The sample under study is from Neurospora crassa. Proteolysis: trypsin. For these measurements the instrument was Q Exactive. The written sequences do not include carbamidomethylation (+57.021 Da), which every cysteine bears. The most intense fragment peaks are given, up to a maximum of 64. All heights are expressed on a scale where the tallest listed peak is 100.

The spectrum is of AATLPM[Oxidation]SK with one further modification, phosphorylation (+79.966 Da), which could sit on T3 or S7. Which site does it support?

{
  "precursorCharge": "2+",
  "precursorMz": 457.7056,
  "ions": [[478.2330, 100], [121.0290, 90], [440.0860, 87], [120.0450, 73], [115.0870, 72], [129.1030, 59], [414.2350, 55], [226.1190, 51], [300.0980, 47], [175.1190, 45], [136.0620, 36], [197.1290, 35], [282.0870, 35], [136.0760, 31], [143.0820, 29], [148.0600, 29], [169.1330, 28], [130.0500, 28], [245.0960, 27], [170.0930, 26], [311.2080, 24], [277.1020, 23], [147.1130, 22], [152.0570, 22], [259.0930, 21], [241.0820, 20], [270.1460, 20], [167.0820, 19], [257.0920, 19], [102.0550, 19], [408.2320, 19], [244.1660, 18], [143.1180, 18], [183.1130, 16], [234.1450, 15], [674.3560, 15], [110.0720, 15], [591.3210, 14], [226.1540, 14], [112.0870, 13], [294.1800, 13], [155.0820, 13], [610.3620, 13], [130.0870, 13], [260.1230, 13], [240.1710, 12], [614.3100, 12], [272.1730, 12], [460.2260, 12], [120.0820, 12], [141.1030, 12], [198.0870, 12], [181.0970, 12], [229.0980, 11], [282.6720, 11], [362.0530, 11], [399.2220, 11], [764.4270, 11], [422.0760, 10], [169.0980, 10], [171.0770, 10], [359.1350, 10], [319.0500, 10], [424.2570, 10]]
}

The observation of y_2+ at 234.1450, y_4+ at 478.2330 and y_5+ at 591.3210 is consistent with T3 and inconsistent with S7. AAT[Phospho]LPM[Oxidation]SK, modified at T3.

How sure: high
Interpreted peaks: 115.0870 = a_2+, 129.1030 = y_1-H2O+, 130.0870 = y_1-NH3+, 143.0820 = b_2+, 147.1130 = y_1+, 226.1190 = b_3-H3PO4+, 234.1450 = y_2+, 414.2350 = y_4-CH4SO+, 460.2260 = y_4-H2O+, 478.2330 = y_4+, 591.3210 = y_5+, 674.3560 = y_6-H3PO4+